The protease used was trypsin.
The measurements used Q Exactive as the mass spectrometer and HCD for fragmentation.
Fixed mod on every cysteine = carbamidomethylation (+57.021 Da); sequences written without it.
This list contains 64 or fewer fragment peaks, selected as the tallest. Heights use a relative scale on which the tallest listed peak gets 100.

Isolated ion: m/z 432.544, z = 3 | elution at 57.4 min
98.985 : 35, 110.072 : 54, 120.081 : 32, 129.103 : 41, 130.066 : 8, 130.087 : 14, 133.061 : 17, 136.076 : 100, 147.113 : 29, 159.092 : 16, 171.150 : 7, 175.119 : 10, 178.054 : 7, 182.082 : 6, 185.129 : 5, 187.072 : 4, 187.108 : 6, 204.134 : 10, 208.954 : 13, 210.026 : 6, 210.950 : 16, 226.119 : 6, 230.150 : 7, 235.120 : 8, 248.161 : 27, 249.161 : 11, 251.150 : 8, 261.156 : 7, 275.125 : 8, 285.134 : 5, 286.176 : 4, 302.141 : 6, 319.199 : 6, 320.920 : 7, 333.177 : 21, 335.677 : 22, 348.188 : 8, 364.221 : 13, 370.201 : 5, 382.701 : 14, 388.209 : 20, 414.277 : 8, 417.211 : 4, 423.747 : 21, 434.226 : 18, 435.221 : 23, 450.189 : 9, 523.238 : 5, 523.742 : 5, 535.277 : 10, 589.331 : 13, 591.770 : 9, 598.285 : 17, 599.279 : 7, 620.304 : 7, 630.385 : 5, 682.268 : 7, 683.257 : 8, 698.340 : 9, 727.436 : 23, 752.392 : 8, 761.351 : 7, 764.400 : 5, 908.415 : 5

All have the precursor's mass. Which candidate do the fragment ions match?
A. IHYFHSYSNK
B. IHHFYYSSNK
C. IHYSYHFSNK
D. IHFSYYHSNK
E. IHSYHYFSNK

IHHFYYSSNK (B).

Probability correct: 0.99
Identified fragments:
ion	m/z
y(1)	147.11
y(2)	261.16
y(3)	348.19
y(4)	435.22
y(5)	598.29
y(6)	761.35
y(7)	908.42
y(8)²⁺	523.24
y(9)²⁺	591.77
b(2)	251.15
b(3)	388.21
b(4)	535.28
b(5)	698.34
y(1)-H2O	129.10
y(1)-NH3	130.09
y(4)-H2O	417.21
b(3)-H2O	370.20
int(HH)	275.13
int(HF)	285.13
immonium H	110.07
immonium F	120.08
immonium Y	136.08
y(8)²⁺+i	523.74